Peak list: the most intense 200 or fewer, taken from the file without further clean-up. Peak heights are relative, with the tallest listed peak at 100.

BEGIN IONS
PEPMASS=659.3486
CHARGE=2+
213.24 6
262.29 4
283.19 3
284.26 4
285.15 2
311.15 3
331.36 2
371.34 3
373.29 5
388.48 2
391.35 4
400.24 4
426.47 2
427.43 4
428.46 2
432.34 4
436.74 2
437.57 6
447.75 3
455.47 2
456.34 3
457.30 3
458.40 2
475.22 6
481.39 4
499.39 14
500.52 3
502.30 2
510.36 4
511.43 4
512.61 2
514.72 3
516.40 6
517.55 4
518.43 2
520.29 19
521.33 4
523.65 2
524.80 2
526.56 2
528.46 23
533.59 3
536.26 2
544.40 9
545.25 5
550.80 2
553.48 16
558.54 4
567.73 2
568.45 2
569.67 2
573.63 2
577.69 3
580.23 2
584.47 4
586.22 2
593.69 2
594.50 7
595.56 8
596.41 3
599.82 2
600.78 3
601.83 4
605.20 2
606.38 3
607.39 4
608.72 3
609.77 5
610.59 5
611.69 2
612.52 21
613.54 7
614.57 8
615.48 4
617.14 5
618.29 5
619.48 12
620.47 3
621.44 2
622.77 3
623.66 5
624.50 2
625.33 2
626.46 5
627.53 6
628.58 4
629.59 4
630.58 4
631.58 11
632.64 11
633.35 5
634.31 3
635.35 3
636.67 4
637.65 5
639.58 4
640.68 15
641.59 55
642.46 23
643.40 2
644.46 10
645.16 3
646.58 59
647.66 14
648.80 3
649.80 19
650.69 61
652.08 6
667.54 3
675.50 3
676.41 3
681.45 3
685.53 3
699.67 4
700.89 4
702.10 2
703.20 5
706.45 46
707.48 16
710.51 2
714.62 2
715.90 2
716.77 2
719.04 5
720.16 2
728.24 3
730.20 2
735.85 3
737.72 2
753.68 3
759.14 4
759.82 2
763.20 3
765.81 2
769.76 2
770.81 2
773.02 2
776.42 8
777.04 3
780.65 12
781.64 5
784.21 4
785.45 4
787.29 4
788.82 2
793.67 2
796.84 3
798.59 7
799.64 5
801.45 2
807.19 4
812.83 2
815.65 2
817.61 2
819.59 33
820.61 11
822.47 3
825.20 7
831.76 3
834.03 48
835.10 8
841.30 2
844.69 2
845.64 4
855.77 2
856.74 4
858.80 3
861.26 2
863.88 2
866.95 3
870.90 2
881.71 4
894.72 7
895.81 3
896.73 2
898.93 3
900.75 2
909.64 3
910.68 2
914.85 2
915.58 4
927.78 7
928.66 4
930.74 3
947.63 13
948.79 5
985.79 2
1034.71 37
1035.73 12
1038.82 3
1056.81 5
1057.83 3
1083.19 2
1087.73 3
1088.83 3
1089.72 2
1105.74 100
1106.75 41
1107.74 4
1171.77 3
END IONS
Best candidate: VIASQLSVEEDK, very strong
Modified residues: none
Elemental formula: C56H96N14O22
Calculated monoisotopic mass: 1316.6824 Da
Backbone bonds with an ion: 10 of 11
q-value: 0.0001
Protein match: Acyl carrier protein (SELMODRAFT_8093, D8T3S9)
Location: 11-22
Taxon: Selaginella moellendorffii
Marked peaks:
b2+: 213.24
y2+: 262.29
b3+: 284.26
b4+: 371.34
y3+: 391.35
b5-H2O+: 481.39
b5+: 499.39
b5+ iso1: 500.52
y4+: 520.29
y4+ iso1: 521.33
y10-H2O++: 544.40
y10++: 553.48
b6-H2O+: 594.50
b6-NH3+: 595.56
b6-NH3+ iso1: 596.41
b6+: 612.52
b6+ iso1: 613.54
y5+: 619.48
y5+ iso1: 620.47
precursor-H2O++: 650.69
y6+: 706.45
y6+ iso1: 707.48
b8-H2O+: 780.65
b8+: 798.59
b8+ iso1: 799.64
y7+: 819.59
y7+ iso1: 820.61
b9-H2O+: 909.64
y8+: 947.63
y8+ iso1: 948.79
y9+: 1034.71
y9+ iso1: 1035.73
y10+: 1105.74
y10+ iso1: 1106.75
b11+: 1171.77

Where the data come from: Species of origin: Selaginella moellendorffii. Conditions of this sample: run type: fraction series; material: green tissue; extract: native protein extract, size exclusion chromatography; fraction: SEC fraction 26. Enzymatic digestion was performed using trypsin. The instrument in this experiment was Orbitrap Fusion Lumos. The fragment scans are low resolution (about ±0.5 m/z).